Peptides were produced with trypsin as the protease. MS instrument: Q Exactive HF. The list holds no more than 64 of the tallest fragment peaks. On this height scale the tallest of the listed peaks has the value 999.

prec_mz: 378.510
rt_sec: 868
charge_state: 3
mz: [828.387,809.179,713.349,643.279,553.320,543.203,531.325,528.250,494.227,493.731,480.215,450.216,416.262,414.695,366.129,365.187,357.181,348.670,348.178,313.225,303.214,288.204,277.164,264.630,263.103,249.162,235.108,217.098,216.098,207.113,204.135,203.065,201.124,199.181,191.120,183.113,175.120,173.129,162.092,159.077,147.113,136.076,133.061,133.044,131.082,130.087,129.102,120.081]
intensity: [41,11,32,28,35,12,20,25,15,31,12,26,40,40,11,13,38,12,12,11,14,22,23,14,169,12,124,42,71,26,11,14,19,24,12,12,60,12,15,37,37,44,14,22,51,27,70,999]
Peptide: FSADC(cam)HQLR (prob. 99%)
Modifications: carbamidomethylation on C5
Formula: C47H72N16O15S
Calculated monoisotopic mass: 1132.5084 Da
Neutral mass: 1132.508 Da
Peak assignments:
175.12: y1
288.20: y2
416.26: y3
553.32: y4
277.16: y4(2+)
713.35: y5
357.18: y5(2+)
828.39: y6
414.70: y6(2+)
450.22: y7(2+)
493.73: y8(2+)
235.11: b2
480.22: b8(2+)
348.67: y5-17(2+)
217.10: b2-18
207.11: a2
131.08: internal-SA-28
159.08: internal-SA
120.08: Imm-F
133.04: Imm-C(cam)